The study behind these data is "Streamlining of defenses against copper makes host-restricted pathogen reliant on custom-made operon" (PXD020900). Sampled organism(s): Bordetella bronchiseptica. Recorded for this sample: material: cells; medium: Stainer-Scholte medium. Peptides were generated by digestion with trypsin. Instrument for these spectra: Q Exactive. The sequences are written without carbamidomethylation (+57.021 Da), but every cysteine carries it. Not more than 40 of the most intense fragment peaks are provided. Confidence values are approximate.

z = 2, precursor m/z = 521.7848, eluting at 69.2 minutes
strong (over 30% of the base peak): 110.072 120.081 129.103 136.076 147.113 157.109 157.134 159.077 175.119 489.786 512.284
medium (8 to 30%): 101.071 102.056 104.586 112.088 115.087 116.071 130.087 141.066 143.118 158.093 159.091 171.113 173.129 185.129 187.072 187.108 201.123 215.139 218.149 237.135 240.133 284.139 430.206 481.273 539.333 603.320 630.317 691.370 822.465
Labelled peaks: 175.119 y1 +R, 603.320 y5, 157.109 y1-H2O, 158.093 y1-NH3, 539.333 y5-CH4SO, 822.465 y7-CH4SO, 237.135 b2-NH3, 691.370 b6-CH4SO, 489.786 precursor-CH4SO^2, 112.088 imm(R-NH3), 159.091 imm(W)
Candidate sequences:
1. RPWPAM[+15.9949]IR (highly likely, 90%)
PTMs: oxidation on M6
Molecular formula: C47H75N15O10S
Calculated mass: 1041.5542 Da
Precursor error: +0.8 ppm
Explained intensity: 32%
Bonds covered: 2 of 7
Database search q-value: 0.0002
Taxon: Bordetella bronchiseptica
Observed mass: 1041.555 Da